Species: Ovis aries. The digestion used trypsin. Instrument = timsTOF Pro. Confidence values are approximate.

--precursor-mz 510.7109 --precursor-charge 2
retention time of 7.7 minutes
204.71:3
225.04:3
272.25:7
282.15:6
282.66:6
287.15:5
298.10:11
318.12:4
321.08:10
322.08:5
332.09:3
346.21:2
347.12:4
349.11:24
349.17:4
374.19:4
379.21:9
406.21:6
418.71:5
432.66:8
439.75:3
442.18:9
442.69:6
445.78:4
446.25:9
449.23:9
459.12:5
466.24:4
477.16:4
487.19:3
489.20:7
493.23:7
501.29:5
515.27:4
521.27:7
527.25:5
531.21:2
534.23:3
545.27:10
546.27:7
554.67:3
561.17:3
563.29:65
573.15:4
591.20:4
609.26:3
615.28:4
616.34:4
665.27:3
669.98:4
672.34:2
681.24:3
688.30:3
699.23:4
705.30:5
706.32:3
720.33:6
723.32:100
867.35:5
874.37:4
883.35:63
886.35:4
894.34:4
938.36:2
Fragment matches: 379.21 y3; 466.24 y4; 563.29 y5; 282.15 y5++; 723.32 y6; 883.35 y7; 442.18 y7++; 298.10 b2; 699.23 b6; 545.27 y5-H2O; 546.27 y5-NH3; 705.30 y6-H2O
Interpretation: HC(+57.02)C(+57.02)PSGFR, secure
Mods: carbamidomethylation on C2 and carbamidomethylation on C3
Backbone bonds with an ion: 6 of 7
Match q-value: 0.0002